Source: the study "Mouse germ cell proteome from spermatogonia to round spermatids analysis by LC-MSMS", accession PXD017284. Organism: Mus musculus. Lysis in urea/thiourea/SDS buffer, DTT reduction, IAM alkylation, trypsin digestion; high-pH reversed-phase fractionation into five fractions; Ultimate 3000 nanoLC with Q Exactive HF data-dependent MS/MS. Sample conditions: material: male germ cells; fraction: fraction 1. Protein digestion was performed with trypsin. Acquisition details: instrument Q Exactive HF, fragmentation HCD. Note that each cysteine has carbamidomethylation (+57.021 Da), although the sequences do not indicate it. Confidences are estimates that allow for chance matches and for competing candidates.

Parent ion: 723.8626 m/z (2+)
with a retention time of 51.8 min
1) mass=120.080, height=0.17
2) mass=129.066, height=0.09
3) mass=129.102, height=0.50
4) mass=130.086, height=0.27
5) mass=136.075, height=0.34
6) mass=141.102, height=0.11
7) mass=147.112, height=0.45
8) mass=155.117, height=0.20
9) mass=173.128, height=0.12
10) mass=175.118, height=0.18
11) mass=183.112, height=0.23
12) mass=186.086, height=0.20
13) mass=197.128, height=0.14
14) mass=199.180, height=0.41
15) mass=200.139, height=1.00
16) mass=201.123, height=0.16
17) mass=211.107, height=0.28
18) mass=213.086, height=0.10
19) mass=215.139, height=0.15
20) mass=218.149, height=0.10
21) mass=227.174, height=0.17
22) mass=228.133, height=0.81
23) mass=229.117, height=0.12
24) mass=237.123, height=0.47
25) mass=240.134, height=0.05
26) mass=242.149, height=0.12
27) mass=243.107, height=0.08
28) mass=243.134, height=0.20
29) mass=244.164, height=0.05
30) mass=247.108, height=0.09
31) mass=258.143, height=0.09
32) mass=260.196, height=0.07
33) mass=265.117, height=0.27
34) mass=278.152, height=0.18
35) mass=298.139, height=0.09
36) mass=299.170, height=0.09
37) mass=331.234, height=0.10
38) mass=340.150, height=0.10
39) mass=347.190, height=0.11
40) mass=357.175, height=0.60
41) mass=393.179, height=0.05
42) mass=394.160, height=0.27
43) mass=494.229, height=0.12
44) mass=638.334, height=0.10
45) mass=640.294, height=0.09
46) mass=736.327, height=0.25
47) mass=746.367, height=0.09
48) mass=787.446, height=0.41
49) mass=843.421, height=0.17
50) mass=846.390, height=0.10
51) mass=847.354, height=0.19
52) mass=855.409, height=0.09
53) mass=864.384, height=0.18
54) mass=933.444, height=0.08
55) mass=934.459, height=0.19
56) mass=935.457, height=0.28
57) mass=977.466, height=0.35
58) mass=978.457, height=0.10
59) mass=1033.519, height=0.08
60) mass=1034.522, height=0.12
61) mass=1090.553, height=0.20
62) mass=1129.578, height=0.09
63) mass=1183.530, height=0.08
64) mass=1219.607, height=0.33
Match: NLEILQNQTDMK
Match confidence: almost certain, 99%
Lower-ranked matches: none in contention
Calculated monoisotopic mass: 1445.7184 Da
Bonds covered: 9 of 11
Organism: Mus musculus
Stretches of unproven order: N1-L2, N7-Q8
Marked peaks: 129.102 = y1-18; 130.086 = y1-17; 147.112 = y1; 199.180 = int IL-28; 200.139 = a2; 211.107 = b2-17; 215.139 = int LE-28; 227.174 = int IL; 228.133 = b2; 242.149 = int LQ; 243.107 = int QN; 243.134 = int LE; 278.152 = y2; 340.150 = b3-17; 357.175 = b3; 393.179 = y3; 494.229 = y4; 736.327 = y6; 847.354 = y7-17; 864.384 = y7; 977.466 = y8; 1090.553 = y9